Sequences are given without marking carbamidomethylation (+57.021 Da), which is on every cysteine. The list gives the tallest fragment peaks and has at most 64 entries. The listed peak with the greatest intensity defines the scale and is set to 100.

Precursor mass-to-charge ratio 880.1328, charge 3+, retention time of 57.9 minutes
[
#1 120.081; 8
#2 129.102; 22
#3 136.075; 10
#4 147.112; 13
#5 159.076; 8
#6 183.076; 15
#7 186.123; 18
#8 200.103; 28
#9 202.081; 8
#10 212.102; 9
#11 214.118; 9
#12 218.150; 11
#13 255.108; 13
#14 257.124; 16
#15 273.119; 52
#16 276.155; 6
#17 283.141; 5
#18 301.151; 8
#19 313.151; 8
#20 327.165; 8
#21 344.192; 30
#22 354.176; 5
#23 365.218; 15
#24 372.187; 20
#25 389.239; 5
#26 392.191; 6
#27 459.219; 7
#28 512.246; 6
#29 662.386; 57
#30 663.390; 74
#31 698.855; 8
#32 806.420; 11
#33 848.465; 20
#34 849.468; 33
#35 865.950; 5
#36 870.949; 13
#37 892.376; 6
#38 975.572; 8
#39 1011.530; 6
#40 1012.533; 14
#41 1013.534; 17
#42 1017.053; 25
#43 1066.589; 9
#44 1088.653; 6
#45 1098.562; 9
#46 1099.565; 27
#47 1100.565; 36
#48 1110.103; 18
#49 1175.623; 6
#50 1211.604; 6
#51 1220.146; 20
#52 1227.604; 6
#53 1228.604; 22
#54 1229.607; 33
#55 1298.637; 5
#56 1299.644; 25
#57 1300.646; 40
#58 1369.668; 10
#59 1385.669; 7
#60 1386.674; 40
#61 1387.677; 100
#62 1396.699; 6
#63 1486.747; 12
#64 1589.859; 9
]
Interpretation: AQGYSVGSSLVEEDKLSLATTLLEK
Confidence in the match: probable
Molecular formula: C115H192N28O42
Precursor mass error: +0.6 ppm
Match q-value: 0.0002
Precursor neutral mass: 2637.377 Da
Peak labels: y1-H2O at 129.102 | imm. Y at 136.075 | y1 at 147.112 | b2-NH3 at 183.076 | b2 at 200.103 | b3 at 257.124 | y2 at 276.155 | y3 at 389.239 | y9 at 975.572 | y19^2 at 1017.053 | y20^2 at 1066.589 | y10 at 1088.653 | y21^2 at 1110.103 | y23^2 at 1220.146 | y14 at 1589.859
Another precursor seems to contribute: ASNVSAESYWPSLFAK (2+), giving b2 at 159.076 | y2 at 218.150 | b3 at 273.119 | y3 at 365.218 | b4 at 372.187 | b5 at 459.219 | y6 at 662.386 | y7 at 848.465 | y8 at 1011.530 | y9 at 1098.562 | y10 at 1227.604 | y11 at 1298.637 | y12 at 1385.669

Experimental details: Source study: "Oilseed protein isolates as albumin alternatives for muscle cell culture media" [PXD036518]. Alkaline extraction (pH 12.5), acid precipitation (pH 4.5), resolubilization at pH 7.2, 3 kDa ultrafiltration; DTT/IAA, S-trap trypsin digestion; nanoLC C18 100-min gradient, Orbitrap Exploris 480 DDA. Digestion enzyme: trypsin. Spectra were recorded on Orbitrap Exploris 480 using HCD fragmentation.